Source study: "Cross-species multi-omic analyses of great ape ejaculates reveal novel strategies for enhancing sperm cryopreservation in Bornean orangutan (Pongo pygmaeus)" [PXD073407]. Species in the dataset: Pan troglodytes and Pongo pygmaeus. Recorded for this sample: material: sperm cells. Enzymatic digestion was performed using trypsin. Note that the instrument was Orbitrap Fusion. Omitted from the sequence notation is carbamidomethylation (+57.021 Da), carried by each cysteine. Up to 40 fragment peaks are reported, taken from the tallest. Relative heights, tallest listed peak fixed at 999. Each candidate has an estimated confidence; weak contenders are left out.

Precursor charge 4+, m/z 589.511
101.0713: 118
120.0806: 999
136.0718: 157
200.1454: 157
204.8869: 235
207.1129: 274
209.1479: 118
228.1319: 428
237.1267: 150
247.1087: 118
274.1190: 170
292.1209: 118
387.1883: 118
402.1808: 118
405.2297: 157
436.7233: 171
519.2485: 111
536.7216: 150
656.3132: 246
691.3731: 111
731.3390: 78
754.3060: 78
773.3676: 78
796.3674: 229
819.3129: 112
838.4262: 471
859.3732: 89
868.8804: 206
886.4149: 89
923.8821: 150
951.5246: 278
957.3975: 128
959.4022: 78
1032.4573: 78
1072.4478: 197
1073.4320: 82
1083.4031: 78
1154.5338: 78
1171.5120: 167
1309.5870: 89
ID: GSFSIQYTYHVDAN[+0.9840]DHDQTR
Est. probability: 0.80
Lower-ranked matches: none of these, 0.20
Annotation: 101.0713 -> imm. Q, 120.0806 -> imm. F, 274.1190 -> b3-H2O, 402.1808 -> int TYH, 519.2485 -> y4, 536.7216 -> y9++, 656.3132 -> y5, 754.3060 -> y6-NH3, 859.3732 -> y14-H2O++, 923.8821 -> y15-NH3++, 957.3975 -> y8, 1032.4573 -> y17++, 1072.4478 -> y9, 1171.5120 -> y10